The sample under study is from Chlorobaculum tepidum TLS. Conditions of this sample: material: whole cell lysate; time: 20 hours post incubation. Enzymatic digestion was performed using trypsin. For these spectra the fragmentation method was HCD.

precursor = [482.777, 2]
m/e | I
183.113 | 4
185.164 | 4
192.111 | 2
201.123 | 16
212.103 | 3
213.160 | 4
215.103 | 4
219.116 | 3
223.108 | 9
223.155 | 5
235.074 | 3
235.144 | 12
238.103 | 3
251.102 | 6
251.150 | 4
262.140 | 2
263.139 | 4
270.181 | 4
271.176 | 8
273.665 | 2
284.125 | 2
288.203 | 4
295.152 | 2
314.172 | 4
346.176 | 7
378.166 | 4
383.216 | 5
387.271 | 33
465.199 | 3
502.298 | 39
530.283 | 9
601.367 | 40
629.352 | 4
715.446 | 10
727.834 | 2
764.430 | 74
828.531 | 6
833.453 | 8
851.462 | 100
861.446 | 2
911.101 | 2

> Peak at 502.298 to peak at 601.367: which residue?
It works out to 99.069, which fits valine (V) (residue mass 99.068).

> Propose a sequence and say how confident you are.
ISYVDVIR
Confidence in the match: almost certain

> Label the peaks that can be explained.
y7 at 851.462; y6 at 764.430; y5 at 601.367; y4 at 502.298; y3 at 387.271; b2 at 201.123; YV-CO internal at 235.144; SY-CO internal at 223.108; y2-NH3 at 271.176; y7-H2O at 833.453; b3-H2O at 346.176; SY internal at 251.102; VDV internal at 314.172; y2 at 288.203; YVD internal at 378.166; VI-CO internal at 185.164; VI internal at 213.160; b2-H2O at 183.113; VD internal at 215.103; YV internal at 263.139; SYVD internal at 465.199

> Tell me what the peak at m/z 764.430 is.
m/z 764.430 is identified as y6, representing the last 6 residues (YVDVIR), charge 1+.

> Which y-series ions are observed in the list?
y2, y3, y4, y5, y6 and y7.

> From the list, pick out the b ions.
b2.

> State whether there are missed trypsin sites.
No missed cleavages.